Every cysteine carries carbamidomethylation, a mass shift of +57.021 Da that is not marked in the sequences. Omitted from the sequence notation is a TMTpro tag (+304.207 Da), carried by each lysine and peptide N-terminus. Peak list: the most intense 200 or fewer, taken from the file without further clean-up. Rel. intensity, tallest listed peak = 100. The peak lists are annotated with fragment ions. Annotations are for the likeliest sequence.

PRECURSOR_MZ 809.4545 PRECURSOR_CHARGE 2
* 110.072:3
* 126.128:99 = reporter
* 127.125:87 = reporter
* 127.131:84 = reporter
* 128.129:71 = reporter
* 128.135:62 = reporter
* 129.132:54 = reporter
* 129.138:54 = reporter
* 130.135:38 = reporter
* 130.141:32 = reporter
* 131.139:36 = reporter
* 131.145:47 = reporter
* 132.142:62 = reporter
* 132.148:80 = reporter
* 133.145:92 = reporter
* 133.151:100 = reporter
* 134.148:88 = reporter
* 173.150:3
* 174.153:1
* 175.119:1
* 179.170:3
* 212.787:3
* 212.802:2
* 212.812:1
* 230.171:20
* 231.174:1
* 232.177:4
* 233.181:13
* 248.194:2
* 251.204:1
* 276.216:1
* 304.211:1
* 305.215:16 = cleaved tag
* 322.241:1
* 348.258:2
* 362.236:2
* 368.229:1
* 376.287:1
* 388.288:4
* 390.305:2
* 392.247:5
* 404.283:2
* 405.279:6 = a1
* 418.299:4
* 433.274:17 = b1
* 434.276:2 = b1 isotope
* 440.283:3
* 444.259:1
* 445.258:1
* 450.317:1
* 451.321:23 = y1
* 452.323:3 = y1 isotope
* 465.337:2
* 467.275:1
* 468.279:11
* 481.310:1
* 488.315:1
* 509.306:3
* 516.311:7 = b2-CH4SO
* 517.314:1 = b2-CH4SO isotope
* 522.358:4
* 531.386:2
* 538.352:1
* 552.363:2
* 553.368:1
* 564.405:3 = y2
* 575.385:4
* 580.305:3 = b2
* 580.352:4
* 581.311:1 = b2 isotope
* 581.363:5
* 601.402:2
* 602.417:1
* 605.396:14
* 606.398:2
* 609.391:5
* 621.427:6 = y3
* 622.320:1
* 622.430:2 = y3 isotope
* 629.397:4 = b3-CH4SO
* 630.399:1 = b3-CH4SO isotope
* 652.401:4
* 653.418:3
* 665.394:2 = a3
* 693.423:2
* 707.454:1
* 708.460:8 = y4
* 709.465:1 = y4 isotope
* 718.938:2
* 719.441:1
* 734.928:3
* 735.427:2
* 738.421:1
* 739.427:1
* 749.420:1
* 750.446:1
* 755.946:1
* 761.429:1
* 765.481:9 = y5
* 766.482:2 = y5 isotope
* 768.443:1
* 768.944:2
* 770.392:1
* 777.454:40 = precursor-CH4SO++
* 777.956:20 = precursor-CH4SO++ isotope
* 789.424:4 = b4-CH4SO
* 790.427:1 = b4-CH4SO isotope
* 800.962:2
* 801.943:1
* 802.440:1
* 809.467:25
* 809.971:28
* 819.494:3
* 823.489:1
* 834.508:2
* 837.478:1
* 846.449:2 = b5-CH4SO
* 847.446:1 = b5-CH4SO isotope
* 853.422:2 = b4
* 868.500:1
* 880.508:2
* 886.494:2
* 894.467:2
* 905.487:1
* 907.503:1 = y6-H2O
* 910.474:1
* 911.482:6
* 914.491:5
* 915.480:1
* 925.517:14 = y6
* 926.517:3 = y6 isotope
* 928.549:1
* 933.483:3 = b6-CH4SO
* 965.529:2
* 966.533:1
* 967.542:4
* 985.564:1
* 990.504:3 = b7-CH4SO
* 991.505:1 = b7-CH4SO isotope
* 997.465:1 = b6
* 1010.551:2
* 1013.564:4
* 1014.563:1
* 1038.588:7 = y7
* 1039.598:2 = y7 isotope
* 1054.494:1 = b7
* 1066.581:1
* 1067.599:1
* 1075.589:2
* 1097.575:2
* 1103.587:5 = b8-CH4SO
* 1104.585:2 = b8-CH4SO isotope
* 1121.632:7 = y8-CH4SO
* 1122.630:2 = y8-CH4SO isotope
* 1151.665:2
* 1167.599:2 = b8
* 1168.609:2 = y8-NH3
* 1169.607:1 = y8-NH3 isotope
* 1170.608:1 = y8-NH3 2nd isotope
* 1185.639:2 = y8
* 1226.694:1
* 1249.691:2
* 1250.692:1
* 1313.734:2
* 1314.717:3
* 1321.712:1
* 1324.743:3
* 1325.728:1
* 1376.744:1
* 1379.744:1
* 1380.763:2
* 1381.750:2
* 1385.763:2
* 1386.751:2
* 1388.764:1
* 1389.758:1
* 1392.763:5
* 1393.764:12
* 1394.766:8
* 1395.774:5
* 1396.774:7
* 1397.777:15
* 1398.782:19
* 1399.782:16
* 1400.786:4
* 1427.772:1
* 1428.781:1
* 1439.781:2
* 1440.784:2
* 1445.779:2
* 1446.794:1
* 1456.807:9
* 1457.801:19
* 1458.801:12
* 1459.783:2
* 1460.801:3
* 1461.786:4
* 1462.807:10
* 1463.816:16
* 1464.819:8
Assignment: QM(+15.99)ICGSGLK (confidence 0.99)
Chemical formula: C56[13C]14H122N14[15N]4O20S2 | Theoretical neutral mass: 1616.8875 Da | Share of listed intensity explained: 73% | Cleavages seen: 8 of 8 | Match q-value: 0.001 | Precursor neutral mass: 1616.894 Da | Peptide ends: one end was not made by the enzyme | Order taken from the database: none

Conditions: The biological material was derived from Homo sapiens. Cells heated 3 min at 8 temperatures (41–63 °C), freeze-thaw lysis, soluble fraction digested with Lys-C/trypsin, TMTpro 16-plex labeled (two cell lines per set), HiRIEF fractionation (pI 3-10), nanoLC C18 on Q Exactive HF, DDA top5 HCD. Sample conditions: material: cells; health: childhood B cell precursor acute lymphoblastic leukemia; extract: soluble protein after heat treatment; fraction: 56. Proteins were digested with trypsin. For these measurements the instrument was Q Exactive HF and fragmentation was done by HCD.